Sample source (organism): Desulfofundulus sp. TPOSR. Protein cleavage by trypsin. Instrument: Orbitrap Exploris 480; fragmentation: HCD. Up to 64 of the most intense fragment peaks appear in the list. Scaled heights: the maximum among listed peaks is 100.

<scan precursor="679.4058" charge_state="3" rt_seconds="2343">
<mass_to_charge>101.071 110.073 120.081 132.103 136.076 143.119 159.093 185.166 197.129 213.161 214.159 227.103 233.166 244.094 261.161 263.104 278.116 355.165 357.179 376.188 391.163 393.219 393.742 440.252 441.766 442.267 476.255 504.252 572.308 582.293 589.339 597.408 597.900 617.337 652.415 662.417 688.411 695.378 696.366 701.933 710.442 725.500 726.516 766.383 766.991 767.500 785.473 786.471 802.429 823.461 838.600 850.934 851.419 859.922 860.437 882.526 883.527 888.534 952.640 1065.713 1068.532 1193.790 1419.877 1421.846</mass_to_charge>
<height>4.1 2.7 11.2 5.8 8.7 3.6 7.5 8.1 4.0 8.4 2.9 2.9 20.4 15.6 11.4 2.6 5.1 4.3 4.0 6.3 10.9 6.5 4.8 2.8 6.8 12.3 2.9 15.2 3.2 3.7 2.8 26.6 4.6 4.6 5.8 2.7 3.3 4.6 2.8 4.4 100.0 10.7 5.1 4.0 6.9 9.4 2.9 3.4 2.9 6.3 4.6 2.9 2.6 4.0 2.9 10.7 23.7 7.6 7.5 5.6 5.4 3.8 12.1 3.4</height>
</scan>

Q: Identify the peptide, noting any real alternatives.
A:
#1 IFDQIPEGALNIKPIRVL 99%

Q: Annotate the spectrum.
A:
| m/z | ion |
|---|---|
| 132.103 | y1+ +L |
| 597.408 | y5+ |
| 725.500 | y6+ +K |
| 838.600 | y7+ +I |
| 952.640 | y8+ +N |
| 1065.713 | y9+ +L |
| 1193.790 | y11+ +GA |
| 1419.877 | y13+ +PE |
| 710.442 | y13++ |
| 766.991 | y14++ +I |
| 888.534 | y16++ +DQ |
| 261.161 | b2+ +IF |
| 376.188 | b3+ +D |
| 504.252 | b4+ +Q |
| 617.337 | b5+ +I |
| 213.161 | y2-H2O+ |
| 701.933 | y13-NH3++ |
| 696.366 | b6-H2O+ |
| 233.166 | a2+ |
| 476.255 | a4+ |
| 589.339 | a5+ |
| 227.103 | int PE |
| 244.094 | int DQ |
| 263.104 | int FD |
| 355.165 | int PEGA |
| 357.179 | int DQI |
| 391.163 | int FDQ |
| 582.293 | int PEGALN |
| 101.071 | Q immonium |
| 120.081 | F immonium |

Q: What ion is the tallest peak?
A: You are looking at y13++ at m/z 710.442, which corresponds to the last 13 residues (PEGALNIKPIRVL), charge 2+.

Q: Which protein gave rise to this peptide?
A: sulfate adenylyltransferase (SAMN02745219_03055, A0A1M6L4S9, Desulfofundulus thermosubterraneus), residues 316 to 333.

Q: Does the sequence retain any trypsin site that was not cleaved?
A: 1, located after R16.